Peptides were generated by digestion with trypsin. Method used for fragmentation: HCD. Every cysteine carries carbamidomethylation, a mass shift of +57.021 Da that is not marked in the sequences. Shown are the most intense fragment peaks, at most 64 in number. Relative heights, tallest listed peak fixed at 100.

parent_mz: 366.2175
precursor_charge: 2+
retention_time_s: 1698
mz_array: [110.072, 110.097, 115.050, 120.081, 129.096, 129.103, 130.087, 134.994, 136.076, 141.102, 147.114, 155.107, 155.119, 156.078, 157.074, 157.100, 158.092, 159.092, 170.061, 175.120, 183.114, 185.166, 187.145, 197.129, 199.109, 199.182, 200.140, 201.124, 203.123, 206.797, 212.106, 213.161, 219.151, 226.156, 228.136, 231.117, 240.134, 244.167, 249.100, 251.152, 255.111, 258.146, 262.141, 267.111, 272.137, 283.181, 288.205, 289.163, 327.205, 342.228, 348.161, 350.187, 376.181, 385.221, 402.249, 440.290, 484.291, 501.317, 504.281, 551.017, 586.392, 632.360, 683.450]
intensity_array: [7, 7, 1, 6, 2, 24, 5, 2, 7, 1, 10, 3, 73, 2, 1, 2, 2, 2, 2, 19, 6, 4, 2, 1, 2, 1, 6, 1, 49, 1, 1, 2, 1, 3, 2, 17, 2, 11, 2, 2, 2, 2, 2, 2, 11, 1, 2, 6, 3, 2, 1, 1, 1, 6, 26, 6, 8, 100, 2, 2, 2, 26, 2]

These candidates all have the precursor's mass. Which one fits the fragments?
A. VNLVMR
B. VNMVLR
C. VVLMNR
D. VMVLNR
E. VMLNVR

Answer: D (VMVLNR). Matched b and y ions per candidate: 3 for A, 3 for B, 3 for C, 6 for D and 4 for E.

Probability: 99%
Marked peaks: 501.317 -> y4; 203.123 -> a2; 632.360 -> y5; 402.249 -> y3; 175.120 -> y1; 231.117 -> b2; 272.137 -> y2-NH3; 484.291 -> y4-NH3; 289.163 -> y2; 385.221 -> y3-NH3; 200.140 -> int LN-CO; 185.166 -> int VL-CO; 327.205 -> int VLN; 213.161 -> int VL; 228.136 -> int LN; 158.092 -> y1-NH3